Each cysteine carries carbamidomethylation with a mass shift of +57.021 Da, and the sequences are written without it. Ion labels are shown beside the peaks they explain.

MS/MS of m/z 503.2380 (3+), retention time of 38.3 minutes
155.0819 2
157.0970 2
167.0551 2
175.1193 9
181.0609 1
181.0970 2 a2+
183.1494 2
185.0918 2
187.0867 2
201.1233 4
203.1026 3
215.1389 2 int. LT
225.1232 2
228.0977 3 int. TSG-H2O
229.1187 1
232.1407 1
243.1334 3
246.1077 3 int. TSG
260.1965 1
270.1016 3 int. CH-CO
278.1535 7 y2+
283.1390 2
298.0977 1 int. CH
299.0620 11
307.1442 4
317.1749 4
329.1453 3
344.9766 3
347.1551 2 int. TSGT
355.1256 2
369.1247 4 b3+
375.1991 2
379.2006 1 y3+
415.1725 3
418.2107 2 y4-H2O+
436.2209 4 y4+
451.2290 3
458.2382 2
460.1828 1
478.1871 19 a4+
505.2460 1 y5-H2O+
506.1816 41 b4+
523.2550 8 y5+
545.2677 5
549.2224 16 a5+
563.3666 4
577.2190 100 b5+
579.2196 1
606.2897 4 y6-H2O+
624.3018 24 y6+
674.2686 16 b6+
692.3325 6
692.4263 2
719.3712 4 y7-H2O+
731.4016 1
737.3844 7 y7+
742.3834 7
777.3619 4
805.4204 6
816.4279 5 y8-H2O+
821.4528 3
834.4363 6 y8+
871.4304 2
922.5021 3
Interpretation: [-17.0265]-QPCHAPPLTSGTMK
P(correct): 0.99
Modified residues: cyclisation to pyroglutamate on the N-terminus
Formula: C64H102N18O20S2
Calculated monoisotopic mass: 1506.6959 Da
Explained intensity: 70%
Neutral mass: 1506.692 Da

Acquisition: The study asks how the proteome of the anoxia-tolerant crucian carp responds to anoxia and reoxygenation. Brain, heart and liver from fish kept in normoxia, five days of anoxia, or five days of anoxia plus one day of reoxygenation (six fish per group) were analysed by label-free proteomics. Sample details: organism: Carassius carassius. Proteins were proteolysed with trypsin. The spectra were recorded on Q Exactive.